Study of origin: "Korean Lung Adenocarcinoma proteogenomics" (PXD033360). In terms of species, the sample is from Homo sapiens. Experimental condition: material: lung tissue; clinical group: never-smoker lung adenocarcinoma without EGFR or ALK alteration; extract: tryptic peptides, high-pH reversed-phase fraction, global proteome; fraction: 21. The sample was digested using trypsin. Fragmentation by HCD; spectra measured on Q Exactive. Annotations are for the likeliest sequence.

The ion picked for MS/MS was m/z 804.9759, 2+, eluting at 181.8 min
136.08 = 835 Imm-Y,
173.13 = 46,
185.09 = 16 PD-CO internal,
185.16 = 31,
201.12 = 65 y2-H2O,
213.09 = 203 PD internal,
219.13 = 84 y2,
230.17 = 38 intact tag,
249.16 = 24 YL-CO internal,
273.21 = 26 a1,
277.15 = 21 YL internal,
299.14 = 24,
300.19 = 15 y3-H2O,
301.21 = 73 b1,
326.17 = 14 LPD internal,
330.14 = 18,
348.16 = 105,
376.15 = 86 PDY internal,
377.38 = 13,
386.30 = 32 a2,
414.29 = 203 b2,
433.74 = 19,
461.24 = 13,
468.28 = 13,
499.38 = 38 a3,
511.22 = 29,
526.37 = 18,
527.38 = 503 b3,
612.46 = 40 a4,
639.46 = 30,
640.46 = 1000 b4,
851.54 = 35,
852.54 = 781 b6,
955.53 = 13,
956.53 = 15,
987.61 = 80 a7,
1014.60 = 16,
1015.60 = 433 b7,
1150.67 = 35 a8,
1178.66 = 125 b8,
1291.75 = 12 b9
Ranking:
  [TMT6plex]-ALLLPDYYLVTV | confident, 99%
Chemical formula: C76[13C]4H126N13[15N]O20
Calculated mass: 1607.9377 Da
Precursor mass error: -0.3 ppm
Backbone bonds with an ion: 9 of 11
Source protein: Staphylococcal nuclease domain-containing protein 1 (SND1, Q7KZF4)
Residues: 210-221
Measured neutral mass: 1607.937 Da
Specificity: one end was not made by the enzyme